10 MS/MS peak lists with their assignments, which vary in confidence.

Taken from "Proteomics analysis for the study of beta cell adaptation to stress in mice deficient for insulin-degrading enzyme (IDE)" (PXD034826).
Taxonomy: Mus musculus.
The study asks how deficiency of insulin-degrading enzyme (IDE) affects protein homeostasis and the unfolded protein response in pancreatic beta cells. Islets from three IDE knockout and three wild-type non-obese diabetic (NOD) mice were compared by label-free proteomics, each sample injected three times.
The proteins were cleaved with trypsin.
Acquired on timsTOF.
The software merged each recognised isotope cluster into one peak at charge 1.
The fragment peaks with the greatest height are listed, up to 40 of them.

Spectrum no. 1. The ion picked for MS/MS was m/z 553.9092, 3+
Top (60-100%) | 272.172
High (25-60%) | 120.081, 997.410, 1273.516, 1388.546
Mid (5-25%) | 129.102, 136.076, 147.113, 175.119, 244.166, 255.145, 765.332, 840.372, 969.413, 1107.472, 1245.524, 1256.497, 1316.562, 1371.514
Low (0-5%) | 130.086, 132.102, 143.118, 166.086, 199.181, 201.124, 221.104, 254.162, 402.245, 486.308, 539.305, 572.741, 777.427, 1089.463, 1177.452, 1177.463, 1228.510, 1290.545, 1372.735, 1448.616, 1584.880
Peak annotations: {"F immonium": 120.08, "y1": 175.12, "y2-18": 254.16, "y2-17": 255.15, "y2": 272.17, "a9": 969.41, "b9": 997.41, "a11": 1245.52, "b11-17": 1256.50, "b11": 1273.52, "b12-17": 1371.51, "b12": 1388.55, "y12": 1448.62}
Suggested sequence: NPPGFAFVEFEDPR plus a calcium ion in place of two protons (+37.947 Da), site not determined
Conf.: very low, 30%
Alternatives: none close

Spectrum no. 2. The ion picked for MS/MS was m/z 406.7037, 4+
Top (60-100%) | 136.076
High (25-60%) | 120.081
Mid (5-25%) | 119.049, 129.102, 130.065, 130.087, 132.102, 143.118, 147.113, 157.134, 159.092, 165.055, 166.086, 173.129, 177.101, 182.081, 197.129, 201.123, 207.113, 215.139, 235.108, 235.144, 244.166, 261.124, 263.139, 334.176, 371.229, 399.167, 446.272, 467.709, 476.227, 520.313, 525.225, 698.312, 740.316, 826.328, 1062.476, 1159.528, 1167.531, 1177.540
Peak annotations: {"y1-18": 129.10, "y1-17": 130.09, "Y immonium": 136.08, "y1": 147.11, "int YA-28": 207.11, "int YA": 235.11, "a2": 235.14, "y2": 244.17, "b2": 263.14, "b3": 334.18, "y8-17(2+)": 467.71, "y8(2+)": 476.23, "b7": 826.33, "y9-18": 1062.48, "y10-18": 1159.53, "b10": 1167.53, "y10": 1177.54}
Suggested sequence: VYALPEDLVEVNPK + a calcium ion in place of two protons (+37.947 Da) (site open)
Conf.: fairly high, 90%
Alternatives: none close

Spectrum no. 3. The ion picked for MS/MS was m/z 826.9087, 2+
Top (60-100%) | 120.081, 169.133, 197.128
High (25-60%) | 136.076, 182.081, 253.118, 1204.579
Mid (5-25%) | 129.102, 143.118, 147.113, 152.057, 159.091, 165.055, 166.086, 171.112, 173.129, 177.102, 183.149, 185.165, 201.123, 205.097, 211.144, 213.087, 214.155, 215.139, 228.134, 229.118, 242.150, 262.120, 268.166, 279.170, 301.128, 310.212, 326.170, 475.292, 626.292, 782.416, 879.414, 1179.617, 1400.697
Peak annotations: {"F immonium": 120.08, "Y immonium": 136.08, "int VA-28": 143.12, "int PV-28": 169.13, "int VA": 171.11, "a2": 177.10, "y1": 182.08, "int PL-28": 183.15, "int PV": 197.13, "int LD-28": 201.12, "b2": 205.10, "int PL": 211.14, "int DP": 213.09, "int NI": 228.13, "int LD": 229.12, "y2": 253.12, "int FN": 262.12, "int PVA": 268.17, "int YH": 301.13, "int PLD": 326.17, "b7": 879.41, "b10": 1204.58, "b12": 1400.70}
Suggested sequence: GFFNIYHPLDPVAY
Conf.: medium, 80%
Alternatives: none close

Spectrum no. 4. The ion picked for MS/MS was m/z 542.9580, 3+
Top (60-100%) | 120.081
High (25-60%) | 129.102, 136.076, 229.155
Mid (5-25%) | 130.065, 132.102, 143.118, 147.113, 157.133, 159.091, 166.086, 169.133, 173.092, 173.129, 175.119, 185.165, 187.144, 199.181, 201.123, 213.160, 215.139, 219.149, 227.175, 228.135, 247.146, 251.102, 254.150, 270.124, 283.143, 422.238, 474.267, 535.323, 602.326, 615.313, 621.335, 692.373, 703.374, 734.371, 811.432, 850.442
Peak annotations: {"F immonium": 120.08, "a1": 129.10, "y1": 175.12, "int IN": 228.14, "b2": 254.15, "b4": 422.24, "y4": 474.27, "b5": 535.32, "y5": 602.33, "int PPAINQ": 621.34, "y6": 703.37, "y7": 850.44}
Suggested sequence: [Carbamidomethyl]-VPPAINQFTQALDR
Conf.: medium, 70%
Alternatives: none close

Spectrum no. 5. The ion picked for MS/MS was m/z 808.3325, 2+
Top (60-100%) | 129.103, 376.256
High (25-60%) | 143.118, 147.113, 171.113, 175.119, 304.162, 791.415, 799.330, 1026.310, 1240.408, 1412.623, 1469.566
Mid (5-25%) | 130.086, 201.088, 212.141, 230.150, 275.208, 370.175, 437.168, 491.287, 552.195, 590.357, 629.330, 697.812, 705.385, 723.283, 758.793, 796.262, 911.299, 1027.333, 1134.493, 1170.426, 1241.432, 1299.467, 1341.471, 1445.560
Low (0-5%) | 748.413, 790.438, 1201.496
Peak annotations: {"y1-18": 129.10, "y1-17": 130.09, "a2": 143.12, "y1": 147.11, "b2": 171.11, "int TK-18": 212.14, "int TK": 230.15, "y2": 275.21, "y3": 376.26, "b4": 437.17, "y4": 491.29, "b5": 552.20, "y5": 590.36, "y6": 705.39, "y12(2+)": 723.28, "y13(2+)": 758.79, "b7": 796.26, "precursor-18(2+)": 799.33, "b8": 911.30, "b9": 1026.31, "b11": 1240.41, "b12": 1341.47, "y12": 1445.56, "b13": 1469.57}
Suggested sequence: VAEDDEDDDVDTKK with a sodium ion in place of a proton (+21.982 Da) (unlocalised)
Conf.: fairly high, 90%
Alternatives: none close

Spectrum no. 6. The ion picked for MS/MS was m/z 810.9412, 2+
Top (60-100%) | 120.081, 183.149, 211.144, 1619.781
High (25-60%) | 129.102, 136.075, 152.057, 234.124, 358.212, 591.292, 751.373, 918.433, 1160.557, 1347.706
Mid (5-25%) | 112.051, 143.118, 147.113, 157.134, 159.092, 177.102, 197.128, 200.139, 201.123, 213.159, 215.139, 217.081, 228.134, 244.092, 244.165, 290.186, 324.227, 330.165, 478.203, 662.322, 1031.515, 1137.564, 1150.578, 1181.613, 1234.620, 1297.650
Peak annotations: {"F immonium": 120.08, "a2": 183.15, "b2": 211.14, "b3": 324.23, "int PIF": 358.21, "int PHNE": 478.20, "int PHNEIA": 662.32, "y7": 751.37, "y12": 1150.58, "y13": 1297.65, "b13": 1347.71}
Suggested sequence: IPIFSAAGLPHNEIAA
Conf.: fairly high, 85%
Alternatives: none close
Molecular formula: C75H117N19O21
Bond coverage: 5 of 15
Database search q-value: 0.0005

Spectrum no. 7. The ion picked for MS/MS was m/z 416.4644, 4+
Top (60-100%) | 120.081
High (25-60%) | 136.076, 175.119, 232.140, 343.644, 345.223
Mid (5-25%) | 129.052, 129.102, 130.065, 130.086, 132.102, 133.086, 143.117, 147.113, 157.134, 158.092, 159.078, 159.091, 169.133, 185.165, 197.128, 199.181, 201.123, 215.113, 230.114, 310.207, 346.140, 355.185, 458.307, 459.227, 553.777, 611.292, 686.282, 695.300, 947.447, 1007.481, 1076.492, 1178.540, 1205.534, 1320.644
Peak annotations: {"y1-17": 158.09, "b2": 159.08, "y1": 175.12, "y2-17": 215.11, "b3": 230.11, "y2": 232.14, "y3": 345.22, "y4": 458.31, "y10(2+)": 553.78, "y11(2+)": 611.29, "y9": 1007.48, "b11": 1076.49, "b12": 1205.53, "y12": 1320.64}
Suggested sequence: TGAIVDVPVGEELLGR, carrying a calcium ion in place of two protons (+37.947 Da) at an undetermined site
Conf.: fairly high, 90%
Alternatives: none close

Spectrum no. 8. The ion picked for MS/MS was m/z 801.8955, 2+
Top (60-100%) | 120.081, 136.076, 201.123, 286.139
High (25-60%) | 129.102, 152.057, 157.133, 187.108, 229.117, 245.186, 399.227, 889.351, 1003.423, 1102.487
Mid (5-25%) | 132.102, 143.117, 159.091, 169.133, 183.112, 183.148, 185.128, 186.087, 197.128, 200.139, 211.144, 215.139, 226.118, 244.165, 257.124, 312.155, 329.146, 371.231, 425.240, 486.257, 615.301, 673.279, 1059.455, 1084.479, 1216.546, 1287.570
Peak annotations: {"y1": 132.10, "int AI-28": 157.13, "int AI": 185.13, "int NA": 186.09, "a2": 201.12, "b2": 229.12, "y2": 245.19, "int NAA": 257.12, "b3": 286.14, "int DVN": 329.15, "a4": 371.23, "b4": 399.23, "b5": 486.26, "b6": 615.30, "b10": 1003.42, "b11-18": 1084.48, "b11": 1102.49, "b12": 1216.55, "b13": 1287.57}
Suggested sequence: DLGLSESGEDVNAAIL
Conf.: high, 99%
Alternatives: none close
Molecular formula: C67H111N17O28
Bond coverage: 11 of 15
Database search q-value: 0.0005

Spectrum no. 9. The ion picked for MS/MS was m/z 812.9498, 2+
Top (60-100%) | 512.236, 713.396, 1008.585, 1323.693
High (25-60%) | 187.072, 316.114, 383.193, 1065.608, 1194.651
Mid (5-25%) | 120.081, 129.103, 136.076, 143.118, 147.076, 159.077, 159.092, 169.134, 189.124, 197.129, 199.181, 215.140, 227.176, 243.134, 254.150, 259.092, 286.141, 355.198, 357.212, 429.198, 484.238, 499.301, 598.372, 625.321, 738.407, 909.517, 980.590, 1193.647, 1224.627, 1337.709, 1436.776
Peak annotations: {"int TG": 159.08, "int VP-28": 169.13, "int GE": 187.07, "y2": 189.12, "int VP": 197.13, "int LL-28": 199.18, "int EL-28": 215.14, "int LL": 227.18, "int EL": 243.13, "int PVG": 254.15, "int EE": 259.09, "int VGE": 286.14, "int GEE": 316.11, "int PVGE": 383.19, "int GEEL": 429.20, "b5": 499.30, "int PVGEE": 512.24, "b6": 598.37, "int PVGEEL": 625.32, "b7": 713.40, "b9": 909.52, "a10": 980.59, "b10": 1008.59, "b11": 1065.61, "b12": 1194.65, "b13": 1323.69, "b14": 1436.78}
Suggested sequence: RTGAIVDVPVGEELLG
Conf.: high, 98%
Alternatives: none close
Molecular formula: C71H121N19O24
Bond coverage: 9 of 15
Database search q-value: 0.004

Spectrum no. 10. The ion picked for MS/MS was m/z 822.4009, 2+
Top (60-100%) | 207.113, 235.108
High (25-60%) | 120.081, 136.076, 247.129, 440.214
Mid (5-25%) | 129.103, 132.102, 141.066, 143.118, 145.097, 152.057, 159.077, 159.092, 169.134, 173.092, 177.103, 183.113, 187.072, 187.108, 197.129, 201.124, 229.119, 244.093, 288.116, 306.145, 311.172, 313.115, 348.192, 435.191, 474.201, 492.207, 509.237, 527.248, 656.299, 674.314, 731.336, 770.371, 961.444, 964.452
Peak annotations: {"F immonium": 120.08, "y1": 132.10, "Y immonium": 136.08, "int TA-28": 145.10, "int AD-28": 159.08, "int PV-28": 169.13, "int TA": 173.09, "int AD": 187.07, "int PV": 197.13, "a2": 207.11, "y2-18": 229.12, "b2": 235.11, "int NE": 244.09, "y2": 247.13, "int GFT": 306.15, "int PVN": 311.17, "b3": 348.19, "int FTAD": 435.19, "int PVNE": 440.21, "int PVNES": 527.25, "int PVNESF": 674.31, "y7": 770.37}
Suggested sequence: AYLPVNESFGFTADL
Conf.: medium, 80%
Alternatives: none close